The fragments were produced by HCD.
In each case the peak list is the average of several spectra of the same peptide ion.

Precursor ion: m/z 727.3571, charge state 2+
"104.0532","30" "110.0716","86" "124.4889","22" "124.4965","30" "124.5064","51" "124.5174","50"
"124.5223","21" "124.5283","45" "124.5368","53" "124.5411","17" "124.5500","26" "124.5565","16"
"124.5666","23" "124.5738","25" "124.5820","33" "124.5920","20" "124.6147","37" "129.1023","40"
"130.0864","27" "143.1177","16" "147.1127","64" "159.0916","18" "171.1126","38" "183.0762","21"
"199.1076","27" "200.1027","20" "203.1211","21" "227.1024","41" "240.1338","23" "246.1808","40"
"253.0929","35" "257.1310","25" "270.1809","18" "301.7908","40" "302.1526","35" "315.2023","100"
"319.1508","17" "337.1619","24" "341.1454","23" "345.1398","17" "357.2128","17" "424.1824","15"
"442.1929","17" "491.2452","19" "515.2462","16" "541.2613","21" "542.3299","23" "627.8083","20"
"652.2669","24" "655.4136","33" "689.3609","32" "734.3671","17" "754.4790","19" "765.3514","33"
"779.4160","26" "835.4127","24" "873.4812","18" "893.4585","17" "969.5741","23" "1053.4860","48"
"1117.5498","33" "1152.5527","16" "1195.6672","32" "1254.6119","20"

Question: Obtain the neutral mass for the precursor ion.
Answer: 1452.700 Da, where the mass equals 2 times (m/z − 1.00728).

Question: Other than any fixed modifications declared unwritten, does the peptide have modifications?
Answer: No.

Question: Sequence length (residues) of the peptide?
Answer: 12 amino acid residues.

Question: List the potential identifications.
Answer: AQHDEAIWQEVK
Match confidence: confident, 99%
Alternatives: none close

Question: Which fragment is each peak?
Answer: 110.0716 is imm(H), 129.1023 is y1-H2O, 130.0864 is y1-NH3, 147.1127 is y1, 159.0916 is imm(W), 183.0762 is b2-NH3, 200.1027 is b2, 246.1808 is y2, 319.1508 is b3-H2O, 337.1619 is b3, 357.2128 is y3-H2O, 627.8083 is y10(2+), 652.2669 is b6, 689.3609 is y5, 765.3514 is b7, 873.4812 is y7, 1117.5498 is y9, 1254.6119 is y10

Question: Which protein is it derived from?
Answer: Ribosomal RNA large subunit methyltransferase K/L (rlmL, P75864), residues 229 to 240.